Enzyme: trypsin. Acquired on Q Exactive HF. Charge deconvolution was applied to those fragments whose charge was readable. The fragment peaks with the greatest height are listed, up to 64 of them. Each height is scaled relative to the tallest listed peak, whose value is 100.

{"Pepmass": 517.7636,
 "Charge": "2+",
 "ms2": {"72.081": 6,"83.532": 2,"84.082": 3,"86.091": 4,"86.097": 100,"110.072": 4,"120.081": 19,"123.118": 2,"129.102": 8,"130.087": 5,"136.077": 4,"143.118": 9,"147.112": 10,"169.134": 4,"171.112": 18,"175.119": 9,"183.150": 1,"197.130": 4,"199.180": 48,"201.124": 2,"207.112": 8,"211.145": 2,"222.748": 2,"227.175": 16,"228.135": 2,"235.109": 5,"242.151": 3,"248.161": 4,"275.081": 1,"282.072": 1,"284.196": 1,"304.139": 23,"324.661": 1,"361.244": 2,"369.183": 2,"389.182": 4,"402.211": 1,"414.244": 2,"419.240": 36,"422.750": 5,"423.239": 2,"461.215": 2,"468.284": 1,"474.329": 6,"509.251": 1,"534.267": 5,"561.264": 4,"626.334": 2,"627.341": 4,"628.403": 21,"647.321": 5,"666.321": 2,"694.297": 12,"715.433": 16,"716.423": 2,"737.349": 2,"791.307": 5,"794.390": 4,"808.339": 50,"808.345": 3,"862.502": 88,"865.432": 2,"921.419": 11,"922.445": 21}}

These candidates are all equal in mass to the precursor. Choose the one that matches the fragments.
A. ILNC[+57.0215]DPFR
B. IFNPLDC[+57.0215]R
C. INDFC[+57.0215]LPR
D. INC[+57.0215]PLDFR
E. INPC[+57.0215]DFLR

A fits best.

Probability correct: 90%
Marked peaks:
86.097,immonium L/I
808.339,y6
199.180,a2
419.240,y3
120.081,immonium F
227.175,b2
694.297,y5
921.419,y7
175.119,y1
534.267,y4
791.307,y6-NH3
461.215,y7++
228.135,int LN
275.081,int NC[+57.0215]
402.211,y3-NH3